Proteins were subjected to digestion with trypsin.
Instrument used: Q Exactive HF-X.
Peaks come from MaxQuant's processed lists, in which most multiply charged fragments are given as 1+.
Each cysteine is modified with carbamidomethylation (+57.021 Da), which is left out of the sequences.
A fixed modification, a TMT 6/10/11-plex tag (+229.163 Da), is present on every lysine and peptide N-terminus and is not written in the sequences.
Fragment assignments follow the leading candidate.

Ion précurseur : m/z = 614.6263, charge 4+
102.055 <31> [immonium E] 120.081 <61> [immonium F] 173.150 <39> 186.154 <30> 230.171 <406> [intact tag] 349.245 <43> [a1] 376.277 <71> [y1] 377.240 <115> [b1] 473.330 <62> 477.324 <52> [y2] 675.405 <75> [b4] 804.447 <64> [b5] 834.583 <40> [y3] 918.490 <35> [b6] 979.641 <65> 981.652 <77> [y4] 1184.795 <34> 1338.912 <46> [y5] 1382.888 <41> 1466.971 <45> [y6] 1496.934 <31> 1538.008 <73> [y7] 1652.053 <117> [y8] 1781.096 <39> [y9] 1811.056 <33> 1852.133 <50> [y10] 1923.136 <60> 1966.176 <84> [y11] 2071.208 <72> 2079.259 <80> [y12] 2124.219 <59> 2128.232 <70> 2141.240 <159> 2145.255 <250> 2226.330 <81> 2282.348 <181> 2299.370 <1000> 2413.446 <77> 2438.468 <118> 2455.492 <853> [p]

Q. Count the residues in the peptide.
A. Residue count: 13.

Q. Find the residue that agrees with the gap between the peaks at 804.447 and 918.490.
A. The gap equals 114.043 and corresponds to asparagine (N), which has a residue mass of 114.043.

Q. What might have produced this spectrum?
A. FLNAENAQKFKTK (almost certain, 99%)

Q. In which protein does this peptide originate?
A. Ran-specific GTPase-activating protein (RANBP1, P43487), residues 142 to 154.

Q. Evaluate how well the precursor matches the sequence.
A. Computed m/z 614.6265, giving -0.4 ppm error.